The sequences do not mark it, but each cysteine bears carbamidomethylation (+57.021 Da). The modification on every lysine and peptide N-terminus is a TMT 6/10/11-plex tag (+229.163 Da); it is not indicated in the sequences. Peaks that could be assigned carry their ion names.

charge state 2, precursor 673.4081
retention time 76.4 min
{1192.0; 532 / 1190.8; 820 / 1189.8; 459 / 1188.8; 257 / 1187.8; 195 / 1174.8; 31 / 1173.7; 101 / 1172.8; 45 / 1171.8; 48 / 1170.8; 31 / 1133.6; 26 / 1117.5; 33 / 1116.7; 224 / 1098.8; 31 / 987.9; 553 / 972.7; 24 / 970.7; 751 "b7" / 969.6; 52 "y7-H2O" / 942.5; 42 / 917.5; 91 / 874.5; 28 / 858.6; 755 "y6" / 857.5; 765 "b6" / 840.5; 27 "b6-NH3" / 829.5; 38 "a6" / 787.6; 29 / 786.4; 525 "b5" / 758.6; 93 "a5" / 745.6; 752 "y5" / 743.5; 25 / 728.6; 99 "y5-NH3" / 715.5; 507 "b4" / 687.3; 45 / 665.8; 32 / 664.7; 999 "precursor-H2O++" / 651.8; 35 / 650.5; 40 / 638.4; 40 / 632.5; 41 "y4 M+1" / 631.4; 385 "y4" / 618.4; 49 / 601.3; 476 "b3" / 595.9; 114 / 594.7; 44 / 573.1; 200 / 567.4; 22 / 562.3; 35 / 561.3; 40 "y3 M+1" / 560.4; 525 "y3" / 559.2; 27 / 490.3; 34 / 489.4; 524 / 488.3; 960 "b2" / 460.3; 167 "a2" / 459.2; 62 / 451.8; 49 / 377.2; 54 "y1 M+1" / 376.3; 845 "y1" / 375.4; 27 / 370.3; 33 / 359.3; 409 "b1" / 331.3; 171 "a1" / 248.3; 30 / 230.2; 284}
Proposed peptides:
1. EEINAAIK, probability 99%
PTMs: only the fixed ones
Monoisotopic mass: 1344.8019 Da
Intensity explained: 64%
Bond coverage: 7 of 7
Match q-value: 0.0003
Protein: Glyceraldehyde-3-phosphate dehydrogenase (GAPDH3, A0SNX1)
Position in protein: 270-277
Observed mass: 1344.802 Da

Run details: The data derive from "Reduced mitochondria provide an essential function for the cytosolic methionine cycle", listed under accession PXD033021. Species of origin: Paratrimastix pyriformis. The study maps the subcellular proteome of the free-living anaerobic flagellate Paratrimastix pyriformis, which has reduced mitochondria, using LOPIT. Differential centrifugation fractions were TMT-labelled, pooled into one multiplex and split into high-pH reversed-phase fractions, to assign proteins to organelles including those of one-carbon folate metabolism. The sample: material: cells; tmt channels: differential centrifugation subcellular fractions (LOPIT). Enzyme used for proteolysis: trypsin. Spectra from Orbitrap Fusion, fragmentation method CID. MS2 resolution: low (0.5 m/z tolerance).